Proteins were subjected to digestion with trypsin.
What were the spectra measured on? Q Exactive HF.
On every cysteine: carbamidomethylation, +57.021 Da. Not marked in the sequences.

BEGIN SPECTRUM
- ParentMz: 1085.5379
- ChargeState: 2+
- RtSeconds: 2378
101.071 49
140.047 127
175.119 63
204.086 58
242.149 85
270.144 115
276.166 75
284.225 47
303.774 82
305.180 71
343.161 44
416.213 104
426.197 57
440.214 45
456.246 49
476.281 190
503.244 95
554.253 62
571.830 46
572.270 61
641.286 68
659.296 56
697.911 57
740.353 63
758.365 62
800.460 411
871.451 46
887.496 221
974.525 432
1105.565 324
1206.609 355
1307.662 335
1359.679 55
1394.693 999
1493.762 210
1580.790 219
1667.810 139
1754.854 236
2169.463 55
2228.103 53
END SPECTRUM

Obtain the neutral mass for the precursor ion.
The neutral mass is 2169.061 Da, from (m/z − 1.00728) × 2.

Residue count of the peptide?
The peptide is 21 residues long.

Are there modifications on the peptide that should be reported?
No modification to report.

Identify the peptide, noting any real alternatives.
SSIQSSSVSTTMSSPQVTVTR (confident)

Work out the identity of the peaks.
Q immonium = 101.07, y1 = 175.12, int. IQ = 242.15, b3-H2O = 270.14, y2 = 276.17, b4 = 416.21, y4 = 476.28, b5 = 503.24, b6-H2O = 572.27, b7-H2O = 659.30, b8-H2O = 758.37, y7 = 800.46, y8 = 887.50, y9 = 974.53, y10 = 1105.57, y11 = 1206.61, y12 = 1307.66, y13 = 1394.69, y14 = 1493.76, y15 = 1580.79, y16 = 1667.81, y17 = 1754.85

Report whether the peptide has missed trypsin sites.
No missed cleavages.